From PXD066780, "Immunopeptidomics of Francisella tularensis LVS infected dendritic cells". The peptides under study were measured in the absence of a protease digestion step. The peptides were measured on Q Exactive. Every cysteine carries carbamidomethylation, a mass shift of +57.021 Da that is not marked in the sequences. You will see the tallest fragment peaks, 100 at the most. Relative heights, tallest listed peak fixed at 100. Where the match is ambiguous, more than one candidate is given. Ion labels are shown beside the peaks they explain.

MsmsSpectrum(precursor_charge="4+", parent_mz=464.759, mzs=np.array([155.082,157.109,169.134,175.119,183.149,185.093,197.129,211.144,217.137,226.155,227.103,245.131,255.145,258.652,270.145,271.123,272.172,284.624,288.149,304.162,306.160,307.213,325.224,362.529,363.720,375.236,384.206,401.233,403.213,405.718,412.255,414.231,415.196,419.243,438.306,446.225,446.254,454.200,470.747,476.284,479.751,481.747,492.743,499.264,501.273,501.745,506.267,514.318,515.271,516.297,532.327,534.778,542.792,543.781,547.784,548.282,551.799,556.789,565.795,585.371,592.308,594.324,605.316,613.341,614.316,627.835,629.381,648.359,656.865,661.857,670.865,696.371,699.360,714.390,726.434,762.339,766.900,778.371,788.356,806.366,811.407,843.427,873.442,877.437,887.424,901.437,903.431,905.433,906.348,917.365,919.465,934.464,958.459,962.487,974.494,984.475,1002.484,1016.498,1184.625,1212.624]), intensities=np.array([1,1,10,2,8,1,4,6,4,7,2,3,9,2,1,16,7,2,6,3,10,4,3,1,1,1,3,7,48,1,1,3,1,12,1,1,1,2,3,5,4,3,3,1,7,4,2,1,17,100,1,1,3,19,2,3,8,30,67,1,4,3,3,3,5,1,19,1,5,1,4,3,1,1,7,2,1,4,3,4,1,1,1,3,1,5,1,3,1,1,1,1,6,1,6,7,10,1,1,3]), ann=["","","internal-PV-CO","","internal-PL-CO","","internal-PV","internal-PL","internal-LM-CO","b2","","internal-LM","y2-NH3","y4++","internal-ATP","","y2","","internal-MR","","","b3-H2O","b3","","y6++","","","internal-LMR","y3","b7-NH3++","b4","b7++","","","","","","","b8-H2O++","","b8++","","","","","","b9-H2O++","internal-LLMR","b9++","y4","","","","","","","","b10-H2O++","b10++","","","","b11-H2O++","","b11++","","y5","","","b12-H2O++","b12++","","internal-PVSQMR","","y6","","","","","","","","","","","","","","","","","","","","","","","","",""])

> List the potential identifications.
1. KPVSQMRMATPLLMRP (0.99)